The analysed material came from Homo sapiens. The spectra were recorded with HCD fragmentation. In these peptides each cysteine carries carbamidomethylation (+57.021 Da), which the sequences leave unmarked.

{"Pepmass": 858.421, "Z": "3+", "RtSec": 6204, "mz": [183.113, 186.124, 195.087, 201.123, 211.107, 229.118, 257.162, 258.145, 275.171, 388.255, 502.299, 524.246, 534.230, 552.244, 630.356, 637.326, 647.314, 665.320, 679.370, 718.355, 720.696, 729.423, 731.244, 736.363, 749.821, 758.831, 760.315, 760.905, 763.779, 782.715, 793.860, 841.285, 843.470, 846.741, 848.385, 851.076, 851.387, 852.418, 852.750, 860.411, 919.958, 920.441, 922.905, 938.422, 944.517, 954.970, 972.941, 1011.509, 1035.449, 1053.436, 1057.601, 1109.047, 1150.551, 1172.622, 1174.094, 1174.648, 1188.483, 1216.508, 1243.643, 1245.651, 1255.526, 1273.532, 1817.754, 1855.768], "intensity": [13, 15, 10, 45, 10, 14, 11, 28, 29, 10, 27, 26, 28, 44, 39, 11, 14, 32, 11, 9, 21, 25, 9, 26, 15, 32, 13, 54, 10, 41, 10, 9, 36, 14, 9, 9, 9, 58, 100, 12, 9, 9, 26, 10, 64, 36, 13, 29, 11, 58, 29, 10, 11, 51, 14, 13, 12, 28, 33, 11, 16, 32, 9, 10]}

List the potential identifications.
EVEGHLASDDYGKDLTNVQNLQK, firm

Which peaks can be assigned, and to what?
186.124 [internal GK] | 195.087 [internal GH] | 201.123 [a2] | 211.107 [b2-H2O] | 229.118 [b2] | 257.162 [y2-H2O] | 258.145 [y2-NH3] | 275.171 [y2] | 388.255 [y3] | 502.299 [y4] | 524.246 [a5] | 534.230 [b5-H2O] | 552.244 [b5] | 630.356 [y5] | 637.326 [a6] | 647.314 [b6-H2O] | 665.320 [b6] | 679.370 [y12++] | 718.355 [b7-H2O] | 729.423 [y6] | 736.363 [b7] | 749.821 [b14-H2O++] | 758.831 [b14++] | 760.905 [y13++] | 843.470 [y7] | 852.418 [p-H2O+++] | 852.750 [p-NH3+++] | 922.905 [b17++] | 938.422 [b9] | 944.517 [y8] | 954.970 [y17++] | 1011.509 [y18++] | 1035.449 [b10-H2O] | 1053.436 [b10] | 1057.601 [y9] | 1172.622 [y10] | 1216.508 [b11] | 1255.526 [b12-H2O] | 1273.532 [b12]